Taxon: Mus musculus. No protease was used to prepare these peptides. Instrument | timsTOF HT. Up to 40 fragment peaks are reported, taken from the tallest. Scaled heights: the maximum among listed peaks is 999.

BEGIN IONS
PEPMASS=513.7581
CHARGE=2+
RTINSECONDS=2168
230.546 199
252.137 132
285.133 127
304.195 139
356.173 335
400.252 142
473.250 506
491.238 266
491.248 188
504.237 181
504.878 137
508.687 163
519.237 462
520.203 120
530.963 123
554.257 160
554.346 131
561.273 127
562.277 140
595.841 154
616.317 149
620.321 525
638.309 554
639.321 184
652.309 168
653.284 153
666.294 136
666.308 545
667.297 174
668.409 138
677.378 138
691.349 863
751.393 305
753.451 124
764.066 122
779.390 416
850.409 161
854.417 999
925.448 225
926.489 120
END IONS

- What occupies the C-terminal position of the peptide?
  Glycine, i.e. G.

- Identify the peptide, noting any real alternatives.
  TAYAFHFLG (almost certain, 99%)

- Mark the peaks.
  473.250 y4+, 620.321 y5+, 691.349 y6+, 854.417 y7+, 925.448 y8+, 554.257 b5+

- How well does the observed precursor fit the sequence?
  Calc. m/z 513.7558, error +4.5 ppm.

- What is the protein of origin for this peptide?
  Peroxisomal acyl-coenzyme A oxidase 1 (Acox1, Q9R0H0), residues 337 to 345; the same sequence is also encoded elsewhere (other genes: 2).

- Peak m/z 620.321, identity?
  The ion y5+ accounts for m/z 620.321: the last 5 residues (FHFLG), charge 1+.

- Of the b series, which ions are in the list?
  b5.